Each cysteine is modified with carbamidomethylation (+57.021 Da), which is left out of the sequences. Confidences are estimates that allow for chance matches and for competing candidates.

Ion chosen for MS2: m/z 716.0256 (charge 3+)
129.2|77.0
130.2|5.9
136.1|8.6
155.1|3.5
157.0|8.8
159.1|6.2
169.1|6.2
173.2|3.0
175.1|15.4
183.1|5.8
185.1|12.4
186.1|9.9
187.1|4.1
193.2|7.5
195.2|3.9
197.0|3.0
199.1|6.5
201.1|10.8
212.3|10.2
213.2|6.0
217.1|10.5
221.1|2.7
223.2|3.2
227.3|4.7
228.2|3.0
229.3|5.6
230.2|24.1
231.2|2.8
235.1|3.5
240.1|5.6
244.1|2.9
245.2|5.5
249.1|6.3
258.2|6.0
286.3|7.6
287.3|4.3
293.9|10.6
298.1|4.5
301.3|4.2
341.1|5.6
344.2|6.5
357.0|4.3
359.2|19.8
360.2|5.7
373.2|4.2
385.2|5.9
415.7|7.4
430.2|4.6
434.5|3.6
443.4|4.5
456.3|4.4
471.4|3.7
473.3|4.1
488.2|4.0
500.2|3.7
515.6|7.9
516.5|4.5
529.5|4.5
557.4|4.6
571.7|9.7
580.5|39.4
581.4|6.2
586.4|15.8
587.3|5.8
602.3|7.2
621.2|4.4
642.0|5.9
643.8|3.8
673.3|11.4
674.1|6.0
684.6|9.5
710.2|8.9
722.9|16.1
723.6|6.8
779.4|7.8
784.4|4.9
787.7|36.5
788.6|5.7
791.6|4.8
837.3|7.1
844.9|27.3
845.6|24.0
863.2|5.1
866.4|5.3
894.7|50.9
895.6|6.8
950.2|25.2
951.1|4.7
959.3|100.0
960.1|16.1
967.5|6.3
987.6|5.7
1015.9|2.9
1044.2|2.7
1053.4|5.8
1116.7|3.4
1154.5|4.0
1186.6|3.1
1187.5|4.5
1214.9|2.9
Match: TKEVDEVADESLEDLAARR (99%)
Formula: C88H148N26O36
Explained intensity: 45%
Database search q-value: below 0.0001
Source protein: dUTPase (MSMEI_5183, I7G7C4)
Residues whose order the peaks leave open: T1-K2, A8-D9, E10-D14, A16-R18
Explained peaks:
y1 175.1
y4 473.3
y5 586.4
y5++ 293.9
y10++ 580.5
y12++ 673.3
y13++ 722.9
y14++ 787.7
y15++ 844.9
y16++ 894.7
y17++ 959.3
b2 230.2
b3 359.2
y1-H2O 157.0
y17-H2O++ 950.2
b2-H2O 212.3
b3-H2O 341.1
precursor-H2O+++ 710.2
b3 isotope 360.2
y5 isotope 587.3

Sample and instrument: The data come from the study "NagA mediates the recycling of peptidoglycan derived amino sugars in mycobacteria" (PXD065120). The sample comes from Mycolicibacterium smegmatis. Whole-cell proteomics of Mycobacterium smegmatis wild type and a nagA deletion mutant grown in 7H9 medium to mid-exponential phase. The study asks how loss of the GlcNAc-6-P deacetylase NagA changes cell wall related protein abundance. Experimental condition: material: whole cells; medium: Middlebrook 7H9; time: mid-exponential phase (OD600 0.8); genotype: wild type. Proteolysis was carried out with trypsin. Recorded on Orbitrap Fusion. Fragment masses are of low resolution, good to about 0.5 m/z.